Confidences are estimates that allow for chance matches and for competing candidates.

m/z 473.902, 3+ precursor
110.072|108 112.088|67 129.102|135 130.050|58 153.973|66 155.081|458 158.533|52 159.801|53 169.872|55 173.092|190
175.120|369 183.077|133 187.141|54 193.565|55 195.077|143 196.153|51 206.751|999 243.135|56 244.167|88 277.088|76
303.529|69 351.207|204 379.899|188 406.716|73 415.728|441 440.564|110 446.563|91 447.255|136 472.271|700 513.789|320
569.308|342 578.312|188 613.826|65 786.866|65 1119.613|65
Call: EAEM(ox)IEEQLRR, probability 0.90
PTMs: oxidation on M4
Molecular formula: C57H98N18O22S
Backbone bonds with an ion: 4 of 10
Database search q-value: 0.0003
Species: Pyrococcus furiosus
Residues the ladder does not order: E1-M4, E7-R10
Matched peaks:
m/z 112.088: immonium R-NH3
m/z 173.092: a2+
m/z 175.120: y1+
m/z 183.077: b2-H2O+
m/z 351.207: y5++
m/z 406.716: y6-H2O++
m/z 415.728: y6++
m/z 472.271: y7++

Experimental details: The origin of the sample is Pyrococcus furiosus. Proteolysis was carried out with trypsin. Mass spectrometer: Q Exactive HF.